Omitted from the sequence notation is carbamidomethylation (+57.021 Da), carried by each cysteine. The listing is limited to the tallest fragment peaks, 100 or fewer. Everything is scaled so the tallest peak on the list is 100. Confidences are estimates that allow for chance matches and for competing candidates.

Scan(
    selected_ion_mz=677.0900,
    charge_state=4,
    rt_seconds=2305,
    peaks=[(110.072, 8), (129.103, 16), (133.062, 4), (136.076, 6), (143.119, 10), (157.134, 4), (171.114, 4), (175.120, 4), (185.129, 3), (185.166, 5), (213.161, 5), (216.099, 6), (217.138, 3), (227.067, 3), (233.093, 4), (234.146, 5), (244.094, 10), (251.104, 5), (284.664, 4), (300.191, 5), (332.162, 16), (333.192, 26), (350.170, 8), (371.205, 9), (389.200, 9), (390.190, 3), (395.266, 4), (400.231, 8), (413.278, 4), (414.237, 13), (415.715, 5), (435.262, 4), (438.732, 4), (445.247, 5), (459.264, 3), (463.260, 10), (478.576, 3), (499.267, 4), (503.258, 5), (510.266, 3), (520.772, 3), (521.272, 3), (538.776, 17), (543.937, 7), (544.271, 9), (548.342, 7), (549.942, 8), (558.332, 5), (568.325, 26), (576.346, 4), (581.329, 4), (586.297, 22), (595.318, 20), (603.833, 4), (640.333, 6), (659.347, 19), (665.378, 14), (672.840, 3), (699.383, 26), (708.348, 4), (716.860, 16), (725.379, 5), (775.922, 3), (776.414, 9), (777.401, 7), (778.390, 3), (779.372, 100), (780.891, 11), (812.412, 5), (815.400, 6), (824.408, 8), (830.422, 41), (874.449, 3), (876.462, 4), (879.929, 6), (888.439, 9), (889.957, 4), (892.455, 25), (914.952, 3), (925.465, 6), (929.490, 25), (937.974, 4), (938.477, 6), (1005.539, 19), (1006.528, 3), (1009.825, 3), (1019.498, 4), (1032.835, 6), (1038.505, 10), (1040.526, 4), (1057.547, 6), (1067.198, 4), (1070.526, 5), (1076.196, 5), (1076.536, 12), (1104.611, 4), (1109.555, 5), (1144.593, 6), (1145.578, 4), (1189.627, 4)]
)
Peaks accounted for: 830.422 = y(7), 699.383 = y(6), 929.490 = y(8), 586.297 = y(5), 595.318 = b(11) 2+, 659.347 = b(12) 2+, 538.776 = b(10) 2+, 129.103 = y(1)-H2O, 716.860 = b(13) 2+, 414.237 = b(4), 1076.536 = b(10), 780.891 = b(14) 2+, 143.119 = a(2), 244.094 = QD internal, 888.439 = b(16) 2+, 371.205 = y(3), 389.200 = b(7) 2+, 824.408 = b(15) 2+, 549.942 = b(15) 3+, 110.072 = H immonium, 777.401 = b(7), 815.400 = b(15)-H2O 2+, 640.333 = b(6), 216.099 = QS internal, 1144.593 = y(10), 879.929 = b(16)-NH3 2+, 1057.547 = y(9), 938.477 = b(17) 2+ 13C, 234.146 = y(2), 415.715 = y(7) 2+, 503.258 = b(9) 2+, 812.412 = y(7)-H2O, 876.462 = b(8), 1040.526 = y(9)-NH3, 499.267 = y(4), 937.974 = b(17) 2+, 708.348 = b(13)-NH3 2+, 1189.627 = b(11), 157.134 = AL-CO internal, 438.732 = b(8) 2+, 171.114 = b(2), 521.272 = y(9)-NH3 2+ 13C, 914.952 = y(16) 2+, 185.129 = AL internal, 520.772 = y(9)-NH3 2+
Plausible peptides: {"GLKDPEHVEALQDQSQVMLSQHSK picked at isotope +1": "90%"}
Modifications: none
Cleavages seen: 19 of 23
Organism: Homo sapiens

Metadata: The analysed material came from Homo sapiens. Proteins were proteolysed with trypsin. Peptides were fragmented with HCD.